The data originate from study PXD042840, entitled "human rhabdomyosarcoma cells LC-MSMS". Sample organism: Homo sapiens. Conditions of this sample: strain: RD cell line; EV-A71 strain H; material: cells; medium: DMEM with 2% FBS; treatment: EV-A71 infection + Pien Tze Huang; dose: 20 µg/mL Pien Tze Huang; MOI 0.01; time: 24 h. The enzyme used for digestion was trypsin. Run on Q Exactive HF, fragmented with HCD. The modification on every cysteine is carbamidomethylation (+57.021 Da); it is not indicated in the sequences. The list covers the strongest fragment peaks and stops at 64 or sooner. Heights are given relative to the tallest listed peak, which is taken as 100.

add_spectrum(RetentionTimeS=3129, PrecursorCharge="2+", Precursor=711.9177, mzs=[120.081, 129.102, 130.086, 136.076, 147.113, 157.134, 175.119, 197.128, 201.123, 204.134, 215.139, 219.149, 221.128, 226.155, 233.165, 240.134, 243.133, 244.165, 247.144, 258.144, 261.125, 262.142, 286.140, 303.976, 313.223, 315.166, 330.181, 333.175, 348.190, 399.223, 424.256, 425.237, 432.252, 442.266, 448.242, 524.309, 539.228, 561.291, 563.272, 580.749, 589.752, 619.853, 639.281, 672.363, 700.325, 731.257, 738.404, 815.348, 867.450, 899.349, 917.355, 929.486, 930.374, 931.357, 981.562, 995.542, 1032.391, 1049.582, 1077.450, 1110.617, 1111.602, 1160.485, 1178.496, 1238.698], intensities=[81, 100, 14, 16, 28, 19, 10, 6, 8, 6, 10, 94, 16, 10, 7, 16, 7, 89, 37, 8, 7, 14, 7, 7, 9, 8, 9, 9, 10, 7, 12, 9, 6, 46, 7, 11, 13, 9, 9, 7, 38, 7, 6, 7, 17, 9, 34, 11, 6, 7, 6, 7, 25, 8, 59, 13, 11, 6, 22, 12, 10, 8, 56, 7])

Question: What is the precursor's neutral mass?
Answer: 1421.821 Da [(m/z − 1.00728) × 2].

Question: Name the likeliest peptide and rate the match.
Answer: {"AIKEPLVDVVDPK": "99%"}

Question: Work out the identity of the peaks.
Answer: 129.102 [y1-H2O], 130.086 [y1-NH3], 147.113 [y1], 157.134 [a2], 226.155 [y2-H2O], 244.165 [y2], 313.223 [b3], 424.256 [b4-H2O], 425.237 [b4-NH3], 442.266 [b4], 524.309 [b10-NH3 2+], 619.853 [y11 2+], 672.363 [y6], 981.562 [y9], 1238.698 [y11]

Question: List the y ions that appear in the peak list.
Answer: y1, y2, y6, y9 and y11.

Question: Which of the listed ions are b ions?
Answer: b3 and b4.

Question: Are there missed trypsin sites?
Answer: 1 found, after K3.

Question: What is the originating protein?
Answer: Protein arginine N-methyltransferase 1 (PRMT1, Q99873), residues 231 to 243.